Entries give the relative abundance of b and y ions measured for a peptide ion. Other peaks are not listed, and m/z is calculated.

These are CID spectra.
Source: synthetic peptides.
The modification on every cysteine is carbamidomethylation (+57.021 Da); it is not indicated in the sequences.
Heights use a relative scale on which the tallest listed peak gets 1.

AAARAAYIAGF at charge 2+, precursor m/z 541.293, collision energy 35
166.086:0.18 [y1]
221.132:0.01 [b5 2+]
223.108:0.35 [y2]
294.145:0.35 [y3]
338.182:0.02 [b7 2+]
370.220:0.03 [b4]
394.724:0.11 [b8 2+]
407.229:0.30 [y4]
430.243:0.23 [b9 2+]
441.257:0.06 [b5]
458.754:0.62 [b10 2+]
470.256:0.09 [y9 2+]
505.775:0.10 [y10 2+]
512.294:1.00 [b6]
570.292:0.28 [y5]
641.329:0.03 [y6]
675.357:0.42 [b7]
712.366:0.03 [y7]
788.441:0.91 [b8]
859.478:0.93 [b9]
868.468:0.02 [y8]
916.500:0.33 [b10]
939.505:0.02 [y9]

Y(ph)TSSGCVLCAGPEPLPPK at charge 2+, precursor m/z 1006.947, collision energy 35
341.218:0.51 [y3]
345.085:0.05 [b2]
432.117:0.03 [b3]
453.258:0.02 [y9 2+]
454.302:0.03 [y4]
519.149:0.04 [b4]
533.273:0.02 [y10 2+]
551.355:0.13 [y5]
576.170:0.02 [b5]
639.350:0.02 [y12 2+]
680.398:0.03 [y6]
719.365:0.07 [y13 2+]
736.201:0.05 [b6]
747.876:0.08 [y14 2+]
777.451:0.23 [y7]
791.392:0.14 [y15 2+]
834.472:0.93 [y8]
835.269:0.34 [b7]
905.509:0.48 [y9]
948.353:0.33 [b8]
1065.540:0.84 [y10]
1108.384:0.20 [b9]
1178.624:0.51 [y11]
1179.421:0.46 [b10]
1236.443:0.14 [b11]
1277.692:0.24 [y12]
1333.495:0.01 [b12]
1437.723:0.05 [y13]
1462.538:0.15 [b13]
1494.744:0.14 [y14]
1581.776:0.07 [y15]
1668.808:0.03 [y16]
1672.675:1.00 [b15]
1769.727:0.02 [b16]
1866.780:0.02 [b17]

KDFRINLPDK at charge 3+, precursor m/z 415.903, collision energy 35
147.113:0.15 [y1]
244.129:0.04 [b2]
359.193:0.10 [y3]
387.716:0.06 [b6 2+]
428.256:0.04 [y7 2+]
444.259:0.10 [b7 2+]
472.277:0.10 [y4]
492.785:0.04 [b8 2+]
501.790:0.44 [y8 2+]
550.298:0.58 [b9 2+]
559.304:1.00 [y9 2+]
586.320:0.02 [y5]

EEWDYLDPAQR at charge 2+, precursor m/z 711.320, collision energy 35
259.092:0.03 [b2]
303.178:0.03 [y2]
374.215:0.01 [y3]
445.172:0.03 [b3]
471.267:1.00 [y4]
560.199:0.05 [b4]
582.278:0.21 [y9 2+]
586.294:0.90 [y5]
646.799:0.02 [y10 2+]
699.378:0.52 [y6]
723.262:0.09 [b5]
836.346:0.29 [b6]
862.442:0.24 [y7]
951.373:0.31 [b7]
977.469:0.19 [y8]
1119.463:0.01 [b9]
1163.548:0.10 [y9]
1247.521:0.04 [b10]

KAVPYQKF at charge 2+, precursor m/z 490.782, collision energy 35
166.086:0.35 [y1]
198.634:0.02 [b4 2+]
200.139:0.06 [b2]
280.166:0.03 [b5 2+]
293.155:0.03 [y4 2+]
294.181:0.20 [y2]
299.208:0.47 [b3]
341.682:0.05 [y5 2+]
344.195:0.05 [b6 2+]
391.216:0.08 [y6 2+]
396.261:0.05 [b4]
408.242:0.17 [b7 2+]
422.240:0.05 [y3]
426.734:0.15 [y7 2+]
559.324:0.06 [b5]
585.303:0.03 [y4]
682.356:1.00 [y5]
687.382:0.36 [b6]
781.424:0.23 [y6]
815.477:0.35 [b7]
852.461:0.29 [y7]

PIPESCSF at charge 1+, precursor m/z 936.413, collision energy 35
413.149:0.01 [y3]
437.239:0.02 [b4]
500.181:0.02 [y4]
524.271:0.02 [b5]
684.302:0.04 [b6]
726.276:1.00 [y6]
771.334:0.05 [b7]
839.360:0.02 [y7]

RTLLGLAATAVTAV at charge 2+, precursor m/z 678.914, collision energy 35
290.171:0.17 [y3]
371.240:0.10 [b3]
389.239:0.07 [y4]
460.277:0.07 [y5]
484.324:0.17 [b4]
534.332:0.31 [b11 2+]
541.346:0.03 [b5]
561.324:0.34 [y6]
584.856:0.52 [b12 2+]
620.375:1.00 [b13 2+]
632.361:0.10 [y7]
654.430:0.17 [b6]
703.398:0.07 [y8]
725.467:0.14 [b7]
796.504:0.21 [b8]
897.552:0.21 [b9]
968.589:0.31 [b10]
986.588:0.03 [y11]
1067.657:0.66 [b11]
1168.705:0.10 [b12]

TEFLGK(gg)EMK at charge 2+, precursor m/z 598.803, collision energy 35
231.098:0.38 [b2]
278.153:0.09 [y2]
353.681:0.01 [y5 2+]
378.166:0.42 [b3]
407.196:0.06 [y3]
410.223:0.01 [y6 2+]
483.758:0.61 [y7 2+]
491.250:0.15 [b4]
525.750:0.02 [b8 2+]
548.271:0.08 [b5]
649.334:0.11 [y4]
706.355:1.00 [y5]
790.409:0.09 [b6]
819.439:0.44 [y6]
919.452:0.11 [b7]
966.508:0.83 [y7]
1050.492:0.13 [b8]

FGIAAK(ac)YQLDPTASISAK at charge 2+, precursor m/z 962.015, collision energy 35
305.182:0.08 [y3]
318.181:0.04 [b3]
389.218:0.04 [b4]
418.266:0.05 [y4]
460.255:0.06 [b5]
505.298:0.14 [y5]
517.787:0.02 [b9 2+]
575.301:0.01 [b10 2+]
576.335:0.04 [y6]
623.827:0.03 [b11 2+]
630.361:0.25 [b6]
674.351:0.01 [b12 2+]
677.383:0.03 [y7]
709.869:0.02 [b13 2+]
732.391:0.05 [y13 2+]
753.385:0.01 [b14 2+]
767.909:0.03 [y14 2+]
774.436:1.00 [y8]
793.424:0.23 [b7]
803.428:0.11 [y15 2+]
809.927:0.02 [b15 2+]
853.443:0.03 [b16 2+]
859.970:0.05 [y16 2+]
888.481:0.06 [y17 2+]
889.463:0.78 [y9]
921.483:0.30 [b8]
1002.547:0.48 [y10]
1034.567:0.43 [b9]
1130.605:0.55 [y11]
1149.594:0.64 [b10]
1246.647:0.01 [b11]
1293.668:0.99 [y12]
1347.694:0.07 [b12]
1418.731:0.16 [b13]
1463.774:0.28 [y13]
1505.763:0.08 [b14]
1534.811:0.17 [y14]
1605.848:0.02 [y15]
1618.848:0.12 [b15]
1705.880:0.04 [b16]
1775.954:0.02 [y17]
1776.917:0.05 [b17]

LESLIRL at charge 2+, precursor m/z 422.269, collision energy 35
243.134:0.52 [b2]
288.203:0.06 [y2]
330.166:0.05 [b3]
356.721:0.20 [b6 2+]
401.287:0.11 [y3]
443.250:0.03 [b4]
514.371:0.06 [y4]
556.334:0.02 [b5]
601.403:1.00 [y5]
712.435:0.07 [b6]
730.446:0.05 [y6]